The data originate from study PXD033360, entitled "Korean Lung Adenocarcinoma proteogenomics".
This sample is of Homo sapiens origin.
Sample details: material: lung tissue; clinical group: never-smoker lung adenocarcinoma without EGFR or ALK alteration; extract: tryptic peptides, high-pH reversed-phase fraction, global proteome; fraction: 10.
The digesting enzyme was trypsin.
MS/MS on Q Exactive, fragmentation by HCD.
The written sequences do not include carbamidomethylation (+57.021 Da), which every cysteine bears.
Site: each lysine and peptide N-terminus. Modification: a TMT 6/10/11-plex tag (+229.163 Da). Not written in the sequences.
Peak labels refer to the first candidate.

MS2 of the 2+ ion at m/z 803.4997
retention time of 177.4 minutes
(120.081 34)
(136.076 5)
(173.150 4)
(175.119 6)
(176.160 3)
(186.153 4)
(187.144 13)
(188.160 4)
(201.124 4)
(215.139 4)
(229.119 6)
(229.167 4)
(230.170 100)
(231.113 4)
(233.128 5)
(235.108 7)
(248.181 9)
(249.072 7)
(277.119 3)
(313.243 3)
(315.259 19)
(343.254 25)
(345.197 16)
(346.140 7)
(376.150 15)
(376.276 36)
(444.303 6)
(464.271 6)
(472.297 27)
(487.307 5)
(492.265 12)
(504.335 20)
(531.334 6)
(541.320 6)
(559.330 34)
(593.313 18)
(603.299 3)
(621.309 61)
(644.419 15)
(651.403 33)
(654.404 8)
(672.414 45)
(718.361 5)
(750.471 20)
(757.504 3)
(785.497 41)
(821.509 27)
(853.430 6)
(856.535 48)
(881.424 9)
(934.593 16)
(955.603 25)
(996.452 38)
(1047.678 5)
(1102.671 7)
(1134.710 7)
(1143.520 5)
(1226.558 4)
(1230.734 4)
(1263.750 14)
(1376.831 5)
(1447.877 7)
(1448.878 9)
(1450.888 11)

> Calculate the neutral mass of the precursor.
A neutral mass of 1604.985 Da follows from (m/z − 1.00728) × 2.

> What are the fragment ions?
ion	m/z
y1	376.276
y2	504.335
y3	651.403
y4	750.471
y5	821.509
y6	934.593
y7	1047.678
y8	1134.710
y9	1263.750
b1	343.254
b2	472.297
b3	559.330
b4	672.414
b5	785.497
b6	856.535
b7	955.603
b8	1102.671
b9	1230.734
y2-NH3	487.307
b3-H2O	541.320
b4-H2O	654.404
a1	315.259
a2	444.303
a3	531.334
a4	644.419
a5	757.504
internal-SL	201.124
imm F	120.081
whole tag	230.170

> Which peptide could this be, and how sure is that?
* IESLIAVFQK	99%